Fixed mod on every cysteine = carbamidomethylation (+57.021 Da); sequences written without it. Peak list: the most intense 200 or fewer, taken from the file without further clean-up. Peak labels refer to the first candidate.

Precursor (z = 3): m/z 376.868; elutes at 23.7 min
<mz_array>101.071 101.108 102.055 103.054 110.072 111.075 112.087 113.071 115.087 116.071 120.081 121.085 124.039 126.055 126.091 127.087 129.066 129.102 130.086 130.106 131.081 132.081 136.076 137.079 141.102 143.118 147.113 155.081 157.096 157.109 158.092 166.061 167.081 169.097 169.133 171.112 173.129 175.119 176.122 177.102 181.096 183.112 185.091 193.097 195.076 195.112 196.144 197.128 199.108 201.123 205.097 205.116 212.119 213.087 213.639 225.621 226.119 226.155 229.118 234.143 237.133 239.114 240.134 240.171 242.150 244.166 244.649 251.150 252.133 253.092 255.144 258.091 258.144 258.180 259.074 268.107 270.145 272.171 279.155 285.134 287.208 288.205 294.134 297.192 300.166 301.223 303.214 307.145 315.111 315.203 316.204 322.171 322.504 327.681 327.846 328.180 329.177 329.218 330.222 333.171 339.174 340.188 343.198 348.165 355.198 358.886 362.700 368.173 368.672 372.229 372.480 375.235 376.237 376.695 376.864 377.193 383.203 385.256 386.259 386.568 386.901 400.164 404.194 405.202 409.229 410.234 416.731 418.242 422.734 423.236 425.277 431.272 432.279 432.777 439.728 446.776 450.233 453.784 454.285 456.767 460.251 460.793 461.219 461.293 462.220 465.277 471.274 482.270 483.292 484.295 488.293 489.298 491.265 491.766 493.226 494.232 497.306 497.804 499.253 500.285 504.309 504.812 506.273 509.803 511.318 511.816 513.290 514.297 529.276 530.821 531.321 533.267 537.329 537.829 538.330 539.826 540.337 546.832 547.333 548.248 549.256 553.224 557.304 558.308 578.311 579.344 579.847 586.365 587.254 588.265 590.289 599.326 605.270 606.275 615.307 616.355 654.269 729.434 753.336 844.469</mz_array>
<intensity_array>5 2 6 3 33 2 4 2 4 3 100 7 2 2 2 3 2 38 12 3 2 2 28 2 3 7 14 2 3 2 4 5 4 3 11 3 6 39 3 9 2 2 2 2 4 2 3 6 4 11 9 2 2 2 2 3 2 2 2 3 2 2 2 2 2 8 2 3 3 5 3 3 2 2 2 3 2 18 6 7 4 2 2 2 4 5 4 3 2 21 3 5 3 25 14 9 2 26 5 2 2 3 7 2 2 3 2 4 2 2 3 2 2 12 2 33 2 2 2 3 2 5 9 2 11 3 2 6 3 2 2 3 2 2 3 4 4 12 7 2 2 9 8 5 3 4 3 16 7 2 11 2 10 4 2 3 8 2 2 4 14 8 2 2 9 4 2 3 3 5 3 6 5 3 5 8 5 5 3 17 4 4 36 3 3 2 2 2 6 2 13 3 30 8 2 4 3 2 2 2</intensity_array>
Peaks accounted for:
175.119,y1 +R
303.214,y2 +K
431.272,y3 +Q
488.293,y4 +G
244.649,y4²⁺
616.355,y5 +Q
729.434,y6 +L
844.469,y7 +D
422.734,y7²⁺
491.265,y8²⁺ +H
327.846,y8³⁺
285.134,b2 +FH
400.164,b3 +D
157.109,y1-H2O
158.092,y1-NH3
599.326,y5-NH3
300.166,y5-NH3²⁺
494.232,internal HDLQ
101.071,imm. Q
101.108,imm. K
110.072,imm. H
112.087,imm. R-NH3
120.081,imm. F
111.075,imm. H isotope
121.085,imm. F isotope
176.122,y1 isotope
328.180,y8³⁺ isotope
423.236,y7²⁺ isotope
489.298,y4 isotope
491.766,y8²⁺ isotope
Best candidate: FHDLQGQKR - 99%
PTMs: none
Formula: C49H77N17O14
Explained intensity: 25%
Cleavages seen: 8 of 8
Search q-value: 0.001
Organism: Mus musculus
Neutral mass: 1127.582 Da

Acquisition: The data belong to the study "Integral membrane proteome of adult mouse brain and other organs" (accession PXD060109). The analysed material came from Mus musculus. Sample details: genotype: wild type; material: spleen; extract: integral membrane fraction (carbonate-extracted); time: adult. Proteins were subjected to digestion with trypsin.